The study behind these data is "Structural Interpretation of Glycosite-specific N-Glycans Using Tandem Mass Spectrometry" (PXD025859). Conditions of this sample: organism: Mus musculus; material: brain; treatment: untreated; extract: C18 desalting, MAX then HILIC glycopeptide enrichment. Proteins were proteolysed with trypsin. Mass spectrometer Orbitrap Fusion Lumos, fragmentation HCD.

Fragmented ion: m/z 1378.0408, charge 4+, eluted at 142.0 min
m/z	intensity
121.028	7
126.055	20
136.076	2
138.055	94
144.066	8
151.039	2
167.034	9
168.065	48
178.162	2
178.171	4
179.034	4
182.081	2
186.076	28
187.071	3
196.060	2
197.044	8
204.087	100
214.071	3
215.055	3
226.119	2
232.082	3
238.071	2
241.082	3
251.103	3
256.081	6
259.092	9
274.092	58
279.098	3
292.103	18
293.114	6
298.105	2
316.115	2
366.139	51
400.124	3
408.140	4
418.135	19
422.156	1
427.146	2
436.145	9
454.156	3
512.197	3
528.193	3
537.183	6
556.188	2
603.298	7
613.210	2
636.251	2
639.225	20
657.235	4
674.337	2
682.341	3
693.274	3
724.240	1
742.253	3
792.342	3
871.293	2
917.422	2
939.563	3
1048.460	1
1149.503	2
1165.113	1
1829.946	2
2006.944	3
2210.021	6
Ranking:
- AVISMLN[Glycan:HexNAc6Hex6Fuc1NeuAc4]ETMNEAPEETK selected as M+1 (90%)
Molecular formula: C217H355N31O128S2
Bond coverage: 5 of 17
Protein: Excitatory amino acid transporter 2 (Slc1a2, P43006)
Position in protein: 209-226
Organism: Mus musculus
Order taken from the database: A1-E8, N11-E12, P14-K18
Assignments: 603.298 y5, 674.337 y6, 917.422 y8, 1048.460 y9, 1149.503 y10, 138.055 HexNAc fragment, 144.066 HexNAc fragment, 168.065 HexNAc-2H2O, 186.076 HexNAc-H2O, 204.087 HexNAc, 274.092 NeuAc-H2O, 292.103 NeuAc, 366.139 HexHexNAc, 512.197 HexHexNAcFuc, 528.193 Hex2HexNAc, 657.235 HexHexNAcNeuAc, 2006.944 Y0, 2210.021 Y1, 241.082 int(EE-H2O), 259.092 int(EE)